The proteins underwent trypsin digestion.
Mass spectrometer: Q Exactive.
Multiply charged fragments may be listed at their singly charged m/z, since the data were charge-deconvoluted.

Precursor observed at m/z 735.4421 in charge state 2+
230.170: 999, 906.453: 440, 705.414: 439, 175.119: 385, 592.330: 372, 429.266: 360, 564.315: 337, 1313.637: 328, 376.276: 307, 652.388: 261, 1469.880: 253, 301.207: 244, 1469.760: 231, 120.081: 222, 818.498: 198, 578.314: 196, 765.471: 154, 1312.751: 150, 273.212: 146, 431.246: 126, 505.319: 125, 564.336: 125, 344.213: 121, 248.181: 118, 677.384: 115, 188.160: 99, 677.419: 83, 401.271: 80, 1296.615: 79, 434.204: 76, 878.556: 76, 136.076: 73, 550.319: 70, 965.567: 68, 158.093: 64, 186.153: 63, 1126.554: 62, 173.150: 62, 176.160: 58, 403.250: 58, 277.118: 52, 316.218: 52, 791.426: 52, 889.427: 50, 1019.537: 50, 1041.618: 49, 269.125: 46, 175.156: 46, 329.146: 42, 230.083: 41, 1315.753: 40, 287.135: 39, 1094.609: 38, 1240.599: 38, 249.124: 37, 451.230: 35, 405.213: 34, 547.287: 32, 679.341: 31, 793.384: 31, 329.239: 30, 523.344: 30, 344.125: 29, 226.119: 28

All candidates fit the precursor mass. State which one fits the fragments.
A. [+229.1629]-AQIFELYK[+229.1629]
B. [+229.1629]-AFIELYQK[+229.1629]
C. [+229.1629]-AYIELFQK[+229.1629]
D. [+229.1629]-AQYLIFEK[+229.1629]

The answer is D. Totals of matched b and y ions: 5 for A, 3 for B, 3 for C and 13 for D.

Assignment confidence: 99%
What each peak is: 376.276 [y1]; 505.319 [y2]; 652.388 [y3]; 765.471 [y4]; 878.556 [y5]; 1041.618 [y6]; 301.207 [b1]; 429.266 [b2]; 592.330 [b3]; 705.414 [b4]; 818.498 [b5]; 965.567 [b6]; 1094.609 [b7]; 273.212 [a1]; 401.271 [a2]; 564.336 [a3]; 677.419 [a4]; 1469.880 [prec]; 405.213 [internal QYL]; 120.081 [Imm-F]; 136.076 [Imm-Y]; 230.170 [intact tag]